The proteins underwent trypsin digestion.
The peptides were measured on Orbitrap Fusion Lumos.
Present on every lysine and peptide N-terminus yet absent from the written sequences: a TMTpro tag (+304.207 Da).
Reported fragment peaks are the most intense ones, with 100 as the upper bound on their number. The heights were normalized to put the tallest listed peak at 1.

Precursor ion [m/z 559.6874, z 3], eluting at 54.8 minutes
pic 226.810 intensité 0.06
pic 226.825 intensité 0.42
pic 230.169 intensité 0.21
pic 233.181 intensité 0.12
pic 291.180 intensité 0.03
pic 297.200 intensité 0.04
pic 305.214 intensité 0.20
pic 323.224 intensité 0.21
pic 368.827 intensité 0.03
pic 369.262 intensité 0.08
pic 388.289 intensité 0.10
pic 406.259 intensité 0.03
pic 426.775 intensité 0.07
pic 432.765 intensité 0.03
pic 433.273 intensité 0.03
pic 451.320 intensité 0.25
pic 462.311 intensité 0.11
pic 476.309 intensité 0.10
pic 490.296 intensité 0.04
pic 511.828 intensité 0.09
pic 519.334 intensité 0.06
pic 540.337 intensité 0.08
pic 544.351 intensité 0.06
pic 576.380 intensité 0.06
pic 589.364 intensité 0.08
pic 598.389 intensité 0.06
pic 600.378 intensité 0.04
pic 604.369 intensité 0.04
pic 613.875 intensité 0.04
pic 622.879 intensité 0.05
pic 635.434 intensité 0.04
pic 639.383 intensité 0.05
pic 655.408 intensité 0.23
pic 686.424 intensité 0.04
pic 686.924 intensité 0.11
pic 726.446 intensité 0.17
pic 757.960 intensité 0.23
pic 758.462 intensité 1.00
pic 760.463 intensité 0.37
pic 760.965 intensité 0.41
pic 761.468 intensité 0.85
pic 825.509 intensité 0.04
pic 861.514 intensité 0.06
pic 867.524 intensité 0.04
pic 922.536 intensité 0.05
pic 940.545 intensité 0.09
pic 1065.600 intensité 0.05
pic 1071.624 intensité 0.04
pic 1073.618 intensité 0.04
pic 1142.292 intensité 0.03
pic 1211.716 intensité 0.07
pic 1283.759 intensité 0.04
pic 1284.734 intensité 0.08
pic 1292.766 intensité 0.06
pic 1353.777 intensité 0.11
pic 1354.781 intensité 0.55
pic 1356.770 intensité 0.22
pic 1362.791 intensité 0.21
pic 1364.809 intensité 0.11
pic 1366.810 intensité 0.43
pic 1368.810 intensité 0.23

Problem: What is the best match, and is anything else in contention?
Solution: KS[+27.9949]VAGFK (fairly high, 90%)

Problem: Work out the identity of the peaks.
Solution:
* 291.180 = y2-NH3^2
* 305.214 = whole tag
* 369.262 = b1^2
* 426.775 = b2^2
* 451.320 = y1
* 476.309 = b3^2
* 511.828 = b4^2
* 540.337 = b5^2
* 598.389 = y2
* 613.875 = b6^2
* 655.408 = y3
* 726.446 = y4
* 825.509 = y5
* 922.536 = y6-H2O
* 940.545 = y6

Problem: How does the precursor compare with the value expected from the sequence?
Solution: Compared with the calculated m/z (559.6887), the error amounts to -2.3 ppm.

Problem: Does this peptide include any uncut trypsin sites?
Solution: 1; cleavage was missed after K1.

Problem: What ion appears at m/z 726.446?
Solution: mz=726.446; ion=y4; description=the last 4 residues (AGFK), charge 1+

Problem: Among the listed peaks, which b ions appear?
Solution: b1, b2, b3, b4, b5 and b6.